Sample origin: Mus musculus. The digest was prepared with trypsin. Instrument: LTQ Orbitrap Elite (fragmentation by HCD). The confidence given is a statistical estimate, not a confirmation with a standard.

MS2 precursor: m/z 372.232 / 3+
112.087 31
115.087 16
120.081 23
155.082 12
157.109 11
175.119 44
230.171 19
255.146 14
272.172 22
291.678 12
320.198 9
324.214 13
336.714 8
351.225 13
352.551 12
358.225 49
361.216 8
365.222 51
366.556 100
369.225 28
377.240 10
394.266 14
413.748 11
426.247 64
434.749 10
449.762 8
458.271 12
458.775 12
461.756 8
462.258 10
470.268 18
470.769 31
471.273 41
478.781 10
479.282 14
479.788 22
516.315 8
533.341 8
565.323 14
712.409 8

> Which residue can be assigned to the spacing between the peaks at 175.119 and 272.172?
A residue mass of 97.053, that of proline (P), matches the observed gap of 97.053.

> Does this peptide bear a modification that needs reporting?
Affirmative: a TMT 6/10/11-plex tag on the N-terminus.

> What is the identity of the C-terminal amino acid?
That is arginine (R).

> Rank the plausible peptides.
[TMT6plex]-FRRGPPR (confidence 99%)

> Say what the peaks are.
112.09  imm(R-NH3)
120.08  imm(F)
155.08  int GP
157.11  y1-H2O
175.12  y1
230.17  tag ion
255.15  y2-NH3
272.17  y2
291.68  y5++
336.71  b3-NH3++
361.22  y6-NH3++
365.22  b4-NH3++
366.56  precursor-NH3+++
369.23  y3
377.24  b1
413.75  b5-NH3++
426.25  y4
516.32  b2-NH3
533.34  b2
565.32  y5-NH3

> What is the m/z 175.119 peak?
The peak at m/z 175.119 comes from y1, that is, the last residue (R), charge 1+.